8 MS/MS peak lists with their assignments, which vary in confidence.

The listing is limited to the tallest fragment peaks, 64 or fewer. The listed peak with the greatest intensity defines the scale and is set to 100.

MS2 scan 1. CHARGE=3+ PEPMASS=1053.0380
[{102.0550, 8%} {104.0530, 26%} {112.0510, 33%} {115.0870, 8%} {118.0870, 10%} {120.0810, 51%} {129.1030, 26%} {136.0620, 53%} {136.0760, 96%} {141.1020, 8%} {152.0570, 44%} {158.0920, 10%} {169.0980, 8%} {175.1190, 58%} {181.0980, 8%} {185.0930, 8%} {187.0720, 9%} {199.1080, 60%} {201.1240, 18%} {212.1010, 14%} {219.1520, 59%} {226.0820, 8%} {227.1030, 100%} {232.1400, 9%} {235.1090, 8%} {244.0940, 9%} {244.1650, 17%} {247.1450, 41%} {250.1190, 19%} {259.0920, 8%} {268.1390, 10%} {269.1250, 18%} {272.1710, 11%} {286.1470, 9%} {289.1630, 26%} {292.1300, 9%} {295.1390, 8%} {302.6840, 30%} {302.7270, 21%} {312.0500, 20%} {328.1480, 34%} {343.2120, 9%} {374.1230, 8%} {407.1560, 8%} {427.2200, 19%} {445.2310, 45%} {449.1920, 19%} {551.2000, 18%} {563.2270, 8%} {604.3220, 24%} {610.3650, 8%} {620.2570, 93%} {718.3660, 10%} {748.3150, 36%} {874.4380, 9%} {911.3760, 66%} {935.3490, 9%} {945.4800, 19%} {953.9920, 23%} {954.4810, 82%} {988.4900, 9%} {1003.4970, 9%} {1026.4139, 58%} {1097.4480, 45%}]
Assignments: {"102.0550": "immonium E", "104.0530": "immonium M", "120.0810": "immonium F", "136.0760": "immonium Y", "158.0920": "y1-NH3", "175.1190": "y1", "187.0720": "internal AD", "219.1520": "a2", "226.0820": "internal EN-H2O", "232.1400": "y2", "235.1090": "internal YA", "244.0940": "internal EN", "247.1450": "b2", "259.0920": "internal EE", "289.1630": "y3", "292.1300": "internal YQ", "407.1560": "internal ENY", "449.1920": "y4", "563.2270": "y5", "620.2570": "y6", "748.3150": "y7", "911.3760": "y8", "935.3490": "b8", "1026.4139": "y9", "1097.4480": "y10"}
Leading candidate: FVADEEEDC(+57.02)S(+79.97)DSGMENYADYQGNC(+57.02)GGR selected as M+2
Conf.: unlikely
Other candidates: FVADEEEDC(+57.02)SDS(+79.97)GMENYADYQGNC(+57.02)GGR selected as M+2 (unlikely); FVADEEEDC(+57.02)SDSGMENY(+79.97)ADYQGNC(+57.02)GGR selected as M+2 (unlikely)
From protein: Hydrolase (NCU01294, Q1K7W9)
Position in protein: 374-400
Neutral mass: 3156.092 Da (M+2 peak)

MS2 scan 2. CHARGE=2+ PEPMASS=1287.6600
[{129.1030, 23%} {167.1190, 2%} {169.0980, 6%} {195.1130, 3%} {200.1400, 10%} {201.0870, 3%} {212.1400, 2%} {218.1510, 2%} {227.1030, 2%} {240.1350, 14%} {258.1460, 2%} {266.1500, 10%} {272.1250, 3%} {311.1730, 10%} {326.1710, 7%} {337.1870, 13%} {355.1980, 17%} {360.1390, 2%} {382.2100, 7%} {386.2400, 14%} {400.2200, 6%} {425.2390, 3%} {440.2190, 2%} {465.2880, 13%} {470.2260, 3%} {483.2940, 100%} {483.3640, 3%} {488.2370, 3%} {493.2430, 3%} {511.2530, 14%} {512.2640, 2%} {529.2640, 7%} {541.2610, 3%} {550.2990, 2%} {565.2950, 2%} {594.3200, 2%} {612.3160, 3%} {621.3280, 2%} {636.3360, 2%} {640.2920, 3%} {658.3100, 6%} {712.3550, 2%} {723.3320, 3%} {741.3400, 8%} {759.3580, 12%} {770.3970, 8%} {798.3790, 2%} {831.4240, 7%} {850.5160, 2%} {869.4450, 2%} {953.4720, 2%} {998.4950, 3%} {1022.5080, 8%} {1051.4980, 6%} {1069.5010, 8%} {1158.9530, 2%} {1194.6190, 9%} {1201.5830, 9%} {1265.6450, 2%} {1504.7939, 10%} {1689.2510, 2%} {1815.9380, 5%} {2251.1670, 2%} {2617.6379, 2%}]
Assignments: {"129.1030": "y1-H2O", "167.1190": "internal PP-CO", "169.0980": "internal PA", "195.1130": "internal PP", "200.1400": "y2-H2O", "201.0870": "b2", "218.1510": "y2", "227.1030": "internal EP", "240.1350": "internal PAA", "258.1460": "internal KE", "266.1500": "internal PPA", "272.1250": "b3", "311.1730": "internal PAAA", "326.1710": "internal PVE", "337.1870": "internal PPAA", "360.1390": "internal EET", "382.2100": "b4-H2O", "386.2400": "y4", "400.2200": "b4", "425.2390": "internal PVEV", "483.2940": "y5", "488.2370": "internal KEET", "511.2530": "b5-H2O", "529.2640": "b5", "594.3200": "y6-H2O", "640.2920": "b6-H2O", "658.3100": "b6", "741.3400": "b7-H2O", "759.3580": "b7", "770.3970": "y8", "998.4950": "b10", "1051.4980": "b11-H2O", "1069.5010": "b11", "1194.6190": "y12", "1504.7939": "y16"}
Leading candidate: EAAKEETPAAAPAAAPVEVSAEPPAAK selected as M+1
Conf.: confident
Share of listed intensity explained: 75%
From protein: Uncharacterized protein (NCU04843, V5IKW1)
Position in protein: 90-116
Neutral mass: 2573.305 Da (M+1 peak)

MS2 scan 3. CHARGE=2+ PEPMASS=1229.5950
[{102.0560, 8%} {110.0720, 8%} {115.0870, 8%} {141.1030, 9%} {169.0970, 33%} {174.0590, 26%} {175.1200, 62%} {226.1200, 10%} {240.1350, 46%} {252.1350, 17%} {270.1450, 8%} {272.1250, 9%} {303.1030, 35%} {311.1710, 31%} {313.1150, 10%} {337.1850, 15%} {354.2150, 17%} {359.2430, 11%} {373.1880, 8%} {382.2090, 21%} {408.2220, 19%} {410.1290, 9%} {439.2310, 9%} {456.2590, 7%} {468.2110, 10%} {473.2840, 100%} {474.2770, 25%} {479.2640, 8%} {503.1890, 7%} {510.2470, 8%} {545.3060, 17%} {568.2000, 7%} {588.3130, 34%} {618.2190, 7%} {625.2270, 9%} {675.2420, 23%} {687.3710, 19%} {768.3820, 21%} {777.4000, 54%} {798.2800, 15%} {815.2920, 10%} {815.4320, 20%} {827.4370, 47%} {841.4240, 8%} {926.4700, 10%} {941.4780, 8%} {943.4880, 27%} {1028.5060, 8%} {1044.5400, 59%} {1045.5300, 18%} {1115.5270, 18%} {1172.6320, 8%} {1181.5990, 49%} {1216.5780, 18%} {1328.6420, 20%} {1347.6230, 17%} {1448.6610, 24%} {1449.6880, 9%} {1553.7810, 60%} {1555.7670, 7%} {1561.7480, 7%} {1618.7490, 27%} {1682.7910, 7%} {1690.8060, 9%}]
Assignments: {"175.1200": "y1", "240.1350": "internal APA", "252.1350": "internal TPA-H2O", "270.1450": "internal TPA", "272.1250": "b3-H2O", "311.1710": "internal APAA", "337.1850": "internal PAPA", "382.2090": "internal PAAAA", "408.2220": "internal PAPAA", "456.2590": "y4-H2O", "545.3060": "y5", "768.3820": "b9", "827.4370": "y8", "941.4780": "y9", "1028.5060": "y10", "1115.5270": "y11", "1216.5780": "y12", "1347.6230": "y13", "1448.6610": "y14", "1561.7480": "y15", "1618.7490": "y16"}
Leading candidate: TSTPAPAAAAGLTMTSSNPNAAAVER selected as M+1
Conf.: probable
Share of listed intensity explained: 35%
From protein: 3-hydroxy-3-methylglutaryl coenzyme A reductase (NCU00712, Q7SET4)
Position in protein: 1145-1170
Neutral mass: 2457.175 Da (M+1 peak)

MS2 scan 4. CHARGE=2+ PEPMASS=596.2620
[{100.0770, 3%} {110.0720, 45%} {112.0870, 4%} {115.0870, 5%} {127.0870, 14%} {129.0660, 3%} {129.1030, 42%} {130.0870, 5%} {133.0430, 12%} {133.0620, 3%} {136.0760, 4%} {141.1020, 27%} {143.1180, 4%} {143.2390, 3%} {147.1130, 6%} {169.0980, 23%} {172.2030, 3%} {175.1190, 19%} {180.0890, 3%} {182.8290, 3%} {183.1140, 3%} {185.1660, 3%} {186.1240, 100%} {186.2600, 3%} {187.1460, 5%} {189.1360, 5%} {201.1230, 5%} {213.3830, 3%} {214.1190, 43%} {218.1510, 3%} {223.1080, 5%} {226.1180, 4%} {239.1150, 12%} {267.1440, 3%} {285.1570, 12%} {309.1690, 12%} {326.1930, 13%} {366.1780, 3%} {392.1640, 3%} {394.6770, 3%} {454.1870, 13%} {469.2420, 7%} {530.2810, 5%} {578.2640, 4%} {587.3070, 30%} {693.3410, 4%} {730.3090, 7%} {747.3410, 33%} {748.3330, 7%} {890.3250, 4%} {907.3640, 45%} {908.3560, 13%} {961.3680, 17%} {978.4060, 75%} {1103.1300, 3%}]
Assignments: {"110.0720": "immonium H", "133.0430": "immonium C(cam)", "186.1240": "a2", "189.1360": "y1", "214.1190": "b2", "267.1440": "b3-H2O", "285.1570": "b3", "309.1690": "y2-NH3", "326.1930": "y2", "454.1870": "y7 2+", "530.2810": "y4", "587.3070": "y5", "730.3090": "y6-NH3", "747.3410": "y6", "890.3250": "y7-NH3", "907.3640": "y7", "961.3680": "y8-NH3", "978.4060": "y8"}
Leading candidate: NVAC(+57.02)C(+57.02)GGFHR(+14.02)
Conf.: probable
Share of listed intensity explained: 64%
From protein: 4-amino-5-hydroxymethyl-2-methylpyrimidine phosphate synthase (nmt-1, A7UXC1)
Position in protein: 326-335
Neutral mass: 1190.509 Da

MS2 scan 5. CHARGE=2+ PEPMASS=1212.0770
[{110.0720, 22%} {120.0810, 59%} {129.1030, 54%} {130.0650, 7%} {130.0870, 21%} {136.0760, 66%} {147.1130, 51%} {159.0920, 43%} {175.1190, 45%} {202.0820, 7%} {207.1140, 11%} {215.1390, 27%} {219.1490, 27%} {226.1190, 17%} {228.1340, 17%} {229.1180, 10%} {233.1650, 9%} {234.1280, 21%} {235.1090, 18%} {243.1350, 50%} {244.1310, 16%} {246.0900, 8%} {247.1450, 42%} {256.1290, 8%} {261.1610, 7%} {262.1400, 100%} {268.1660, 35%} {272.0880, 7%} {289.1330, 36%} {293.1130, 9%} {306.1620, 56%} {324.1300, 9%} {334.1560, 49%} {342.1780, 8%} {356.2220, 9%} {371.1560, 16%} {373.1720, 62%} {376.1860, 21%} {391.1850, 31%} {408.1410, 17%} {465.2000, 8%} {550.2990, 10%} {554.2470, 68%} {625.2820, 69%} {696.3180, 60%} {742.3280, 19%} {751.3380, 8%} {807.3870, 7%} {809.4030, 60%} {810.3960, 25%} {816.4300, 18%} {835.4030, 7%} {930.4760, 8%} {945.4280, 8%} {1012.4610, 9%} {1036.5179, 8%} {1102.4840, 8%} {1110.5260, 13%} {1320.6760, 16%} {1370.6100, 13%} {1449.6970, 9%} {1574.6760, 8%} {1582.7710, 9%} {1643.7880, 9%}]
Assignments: {"110.0720": "immonium H", "120.0810": "immonium F", "129.1030": "y1-H2O", "130.0870": "y1-NH3", "136.0760": "immonium Y", "147.1130": "y1", "159.0920": "immonium W", "202.0820": "internal NS", "207.1140": "internal AY-CO", "228.1340": "internal LN", "235.1090": "internal AY", "244.1310": "y2-H2O", "246.0900": "internal MN", "262.1400": "y2", "293.1130": "internal YE", "306.1620": "a2", "324.1300": "internal GHE", "334.1560": "b2", "342.1780": "internal LNN", "373.1720": "y3-H2O", "391.1850": "y3", "408.1410": "internal YED", "465.2000": "b3", "554.2470": "y4", "625.2820": "y5", "696.3180": "y6", "742.3280": "b13-NH3 2+", "807.3870": "b14 2+", "809.4030": "y7", "1036.5179": "y9", "1102.4840": "b9", "1320.6760": "y12", "1449.6970": "y13", "1643.7880": "y15"}
Leading candidate: WFMNSLGHEGLNNLLAAYEDK selected as M+1
Conf.: confident
Share of listed intensity explained: 67%
From protein: Inosine triphosphate pyrophosphatase (B20D17.150, Q1K4R6)
Position in protein: 89-109
Neutral mass: 2422.139 Da (M+1 peak)

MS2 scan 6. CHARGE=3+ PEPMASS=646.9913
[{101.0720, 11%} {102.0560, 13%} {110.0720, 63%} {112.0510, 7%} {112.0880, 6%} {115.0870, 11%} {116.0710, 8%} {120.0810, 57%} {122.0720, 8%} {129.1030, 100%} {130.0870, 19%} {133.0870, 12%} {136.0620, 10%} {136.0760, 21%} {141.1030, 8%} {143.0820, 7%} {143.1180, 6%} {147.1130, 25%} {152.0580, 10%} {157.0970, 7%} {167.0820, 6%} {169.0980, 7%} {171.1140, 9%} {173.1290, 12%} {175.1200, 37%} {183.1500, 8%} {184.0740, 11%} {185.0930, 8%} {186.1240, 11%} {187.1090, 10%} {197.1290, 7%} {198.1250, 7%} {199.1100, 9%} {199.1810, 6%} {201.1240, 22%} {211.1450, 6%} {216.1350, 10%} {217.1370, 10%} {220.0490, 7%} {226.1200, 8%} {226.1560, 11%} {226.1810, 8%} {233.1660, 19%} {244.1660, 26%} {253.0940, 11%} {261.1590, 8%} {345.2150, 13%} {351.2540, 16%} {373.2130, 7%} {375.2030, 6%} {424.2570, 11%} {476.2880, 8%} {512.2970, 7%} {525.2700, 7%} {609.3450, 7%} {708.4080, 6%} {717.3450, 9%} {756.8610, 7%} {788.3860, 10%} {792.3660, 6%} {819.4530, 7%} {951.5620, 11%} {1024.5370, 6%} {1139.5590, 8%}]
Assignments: {"102.0560": "immonium E", "129.1030": "y1-H2O", "130.0870": "y1-NH3", "147.1130": "y1", "198.1250": "b2-H2O", "199.1100": "b2-NH3", "216.1350": "b2", "226.1560": "y2-H2O", "244.1660": "y2", "345.2150": "y3", "424.2570": "y4-H2O", "476.2880": "y9-H3PO4 2+", "525.2700": "y9 2+", "717.3450": "b7", "788.3860": "b8", "951.5620": "y9-H3PO4"}
Leading candidate: KSDVSEAATPS(+79.97)SKKPTPK selected as M+1
Conf.: possible
Other candidates: KSDVSEAATPSS(+79.97)KKPTPK selected as M+1 (unlikely)
From protein: Uncharacterized protein (NCU01145, V5IMU8)
Position in protein: 97-114
Neutral mass: 1937.952 Da (M+1 peak)

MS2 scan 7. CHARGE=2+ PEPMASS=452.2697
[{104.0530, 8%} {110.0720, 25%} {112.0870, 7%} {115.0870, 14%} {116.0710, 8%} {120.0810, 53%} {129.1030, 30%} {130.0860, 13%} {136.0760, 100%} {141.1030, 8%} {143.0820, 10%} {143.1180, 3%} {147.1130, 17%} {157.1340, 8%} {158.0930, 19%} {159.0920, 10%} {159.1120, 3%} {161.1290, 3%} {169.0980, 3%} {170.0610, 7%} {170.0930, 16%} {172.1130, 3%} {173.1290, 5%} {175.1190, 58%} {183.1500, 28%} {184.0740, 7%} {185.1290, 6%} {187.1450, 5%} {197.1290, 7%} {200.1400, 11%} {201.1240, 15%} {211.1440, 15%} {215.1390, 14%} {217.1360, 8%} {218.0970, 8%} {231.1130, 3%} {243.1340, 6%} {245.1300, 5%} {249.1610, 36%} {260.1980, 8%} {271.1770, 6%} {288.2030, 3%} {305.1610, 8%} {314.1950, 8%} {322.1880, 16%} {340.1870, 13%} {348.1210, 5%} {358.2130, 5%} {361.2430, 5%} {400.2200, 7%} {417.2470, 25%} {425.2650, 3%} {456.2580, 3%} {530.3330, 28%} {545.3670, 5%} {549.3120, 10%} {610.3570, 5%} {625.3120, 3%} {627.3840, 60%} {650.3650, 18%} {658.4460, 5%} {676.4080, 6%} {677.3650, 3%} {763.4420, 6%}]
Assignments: no ion series assigned
Leading candidate: unknown
Neutral mass: 902.525 Da

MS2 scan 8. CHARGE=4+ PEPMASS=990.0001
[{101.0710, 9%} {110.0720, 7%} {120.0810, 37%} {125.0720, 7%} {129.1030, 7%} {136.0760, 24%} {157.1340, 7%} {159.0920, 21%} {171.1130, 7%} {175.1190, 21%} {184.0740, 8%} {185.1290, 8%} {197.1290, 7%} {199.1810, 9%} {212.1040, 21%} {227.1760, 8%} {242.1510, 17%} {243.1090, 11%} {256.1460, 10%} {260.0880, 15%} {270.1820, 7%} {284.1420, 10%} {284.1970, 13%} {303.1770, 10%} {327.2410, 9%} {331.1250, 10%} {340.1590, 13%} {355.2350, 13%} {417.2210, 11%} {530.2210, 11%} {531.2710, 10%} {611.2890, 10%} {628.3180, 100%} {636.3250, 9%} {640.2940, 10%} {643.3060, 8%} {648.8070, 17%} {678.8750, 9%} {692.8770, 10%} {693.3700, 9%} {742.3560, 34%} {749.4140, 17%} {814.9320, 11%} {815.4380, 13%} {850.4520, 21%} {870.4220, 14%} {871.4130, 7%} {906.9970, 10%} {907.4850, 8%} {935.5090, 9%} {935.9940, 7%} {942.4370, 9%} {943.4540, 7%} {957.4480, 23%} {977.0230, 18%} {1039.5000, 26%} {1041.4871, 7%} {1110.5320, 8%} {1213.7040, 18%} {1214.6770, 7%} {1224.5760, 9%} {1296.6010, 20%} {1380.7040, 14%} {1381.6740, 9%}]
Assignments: {"101.0710": "immonium Q", "110.0720": "immonium H", "120.0810": "immonium F", "157.1340": "internal AI-CO", "171.1130": "internal LG", "175.1190": "y1", "185.1290": "internal AI", "199.1810": "internal IL-CO", "212.1040": "internal PN", "227.1760": "internal IL", "242.1510": "internal LQ", "243.1090": "internal NQ", "260.0880": "b3", "303.1770": "y2", "331.1250": "b4", "340.1590": "internal PNQ", "355.2350": "internal ILQ", "417.2210": "y3", "530.2210": "b6", "531.2710": "y4", "611.2890": "y5-NH3", "628.3180": "y5", "636.3250": "b12 2+", "640.2940": "y11-NH3 2+", "643.3060": "b7", "648.8070": "y11 2+", "692.8770": "b13 2+", "742.3560": "y6", "749.4140": "b14 2+", "814.9320": "b15 2+", "815.4380": "b15 2+ isotope", "850.4520": "b16 2+", "870.4220": "y7", "906.9970": "b17 2+", "935.5090": "b18 2+", "957.4480": "y8", "977.0230": "b19-H2O 2+", "1296.6010": "y11"}
Leading candidate: SGDAQAILQIHHIIMALGTLANGFADPNQSQNPNNQR selected as M+2
Conf.: likely
Other candidates: SGDAQAILQIHHIIMALGTLAN(+0.98)GFADPNQSQNPNNQR selected as M+1 (unlikely)
Neutral mass: 3955.971 Da (M+2 peak)

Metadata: The specimen is from Neurospora crassa. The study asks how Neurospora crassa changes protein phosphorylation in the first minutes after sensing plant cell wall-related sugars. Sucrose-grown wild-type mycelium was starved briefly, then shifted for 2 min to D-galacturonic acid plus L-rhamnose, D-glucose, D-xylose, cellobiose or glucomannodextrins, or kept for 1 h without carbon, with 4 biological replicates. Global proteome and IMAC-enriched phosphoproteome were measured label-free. Proteins were proteolysed with trypsin. These spectra were measured on Q Exactive.